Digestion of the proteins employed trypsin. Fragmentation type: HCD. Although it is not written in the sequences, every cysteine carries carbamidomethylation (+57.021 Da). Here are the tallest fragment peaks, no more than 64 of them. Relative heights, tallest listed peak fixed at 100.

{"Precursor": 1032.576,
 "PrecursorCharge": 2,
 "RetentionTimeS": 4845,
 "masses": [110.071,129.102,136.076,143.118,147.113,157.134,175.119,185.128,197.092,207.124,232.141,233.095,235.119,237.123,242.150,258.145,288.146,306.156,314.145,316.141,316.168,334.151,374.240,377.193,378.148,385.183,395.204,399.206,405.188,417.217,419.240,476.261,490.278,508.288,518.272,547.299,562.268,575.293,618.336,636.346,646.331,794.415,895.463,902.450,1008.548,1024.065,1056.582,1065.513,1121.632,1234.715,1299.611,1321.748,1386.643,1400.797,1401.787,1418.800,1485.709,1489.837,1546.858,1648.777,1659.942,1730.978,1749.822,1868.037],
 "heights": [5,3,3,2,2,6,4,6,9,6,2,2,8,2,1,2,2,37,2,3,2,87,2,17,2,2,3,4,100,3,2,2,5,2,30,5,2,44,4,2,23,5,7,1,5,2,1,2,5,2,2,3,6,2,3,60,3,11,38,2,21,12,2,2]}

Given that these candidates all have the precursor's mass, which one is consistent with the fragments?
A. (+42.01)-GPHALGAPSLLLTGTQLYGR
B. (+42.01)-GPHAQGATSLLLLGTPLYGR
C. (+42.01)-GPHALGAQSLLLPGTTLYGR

Option A: (+42.01)-GPHALGAPSLLLTGTQLYGR.

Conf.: very likely
Assignments: y1 (175.119) | y2 (232.141) | y3 (395.204) | y4 (508.288) | y5 (636.346) | y7 (794.415) | y8 (895.463) | y9 (1008.548) | y10 (1121.632) | y11 (1234.715) | y12 (1321.748) | y13 (1418.800) | y14 (1489.837) | y15 (1546.858) | y16 (1659.942) | y17 (1730.978) | y18 (1868.037) | b2 (197.092) | b3 (334.151) | b4 (405.188) | b5 (518.272) | b6 (575.293) | b7 (646.331) | b11 (1056.582) | y3-H2O (377.193) | y4-H2O (490.278) | y13-H2O (1400.797) | b3-H2O (316.141) | a3 (306.156) | a6 (547.299) | a7 (618.336) | int AL-CO (157.134) | int AL (185.128) | int PH-CO (207.124) | int PH (235.119) | int QL (242.150) | int PHAL (419.240) | int PHALG (476.261) | H immonium (110.071) | Y immonium (136.076)